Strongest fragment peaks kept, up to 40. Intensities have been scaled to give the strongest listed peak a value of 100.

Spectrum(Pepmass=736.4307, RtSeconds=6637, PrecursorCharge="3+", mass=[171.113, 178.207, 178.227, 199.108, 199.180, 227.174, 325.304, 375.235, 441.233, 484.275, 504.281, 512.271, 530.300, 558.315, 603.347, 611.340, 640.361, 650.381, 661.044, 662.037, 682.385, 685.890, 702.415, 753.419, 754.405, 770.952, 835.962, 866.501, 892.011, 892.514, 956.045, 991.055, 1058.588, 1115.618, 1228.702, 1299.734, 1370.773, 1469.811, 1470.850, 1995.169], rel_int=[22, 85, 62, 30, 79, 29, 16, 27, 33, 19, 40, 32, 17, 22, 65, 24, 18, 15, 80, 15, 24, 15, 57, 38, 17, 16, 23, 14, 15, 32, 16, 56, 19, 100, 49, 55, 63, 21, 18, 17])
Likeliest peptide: ILPTLEAVAALGNK[+114.0429]VVESLR, probability 0.99
Chemical formula: C98H171N27O30; Calculated mass: 2206.2685 Da; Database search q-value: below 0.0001; Protein match: Interleukin enhancer-binding factor 2 (ILF2, Q12905); Protein positions: 128-147; Taxon: Homo sapiens; Precursor neutral mass: 2206.270 Da; Order not fixed by the main ion series: P3-T4, L5-E6, A7-V8, N13-K14, S18-R20
Assigned peaks: 375.235 is y3; 504.281 is y4; 603.347 is y5; 702.415 is y6; 1058.588 is y8; 1115.618 is y9; 558.315 is y9²⁺; 1228.702 is y10; 1299.734 is y11; 650.381 is y11²⁺; 1370.773 is y12; 685.890 is y12²⁺; 770.952 is y14²⁺; 892.011 is y16²⁺; 991.055 is y18²⁺; 661.044 is y18³⁺; 227.174 is b2; 199.180 is a2; 171.113 is int(AV); 199.108 is int(PT); 441.233 is int(PTLE); 512.271 is int(PTLEA); 611.340 is int(PTLEAV); 892.514 is y16²⁺ M+1

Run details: The material is from Homo sapiens. Recorded for this sample: strain: HEK293T; material: cells; genotype: mysterin RING finger mutant (H4014N) overexpression; extract: K-ε-GG ubiquitin remnant peptide enrichment. enzyme=trypsin. Peptides were fragmented with HCD and the spectra were recorded on Orbitrap Fusion Lumos.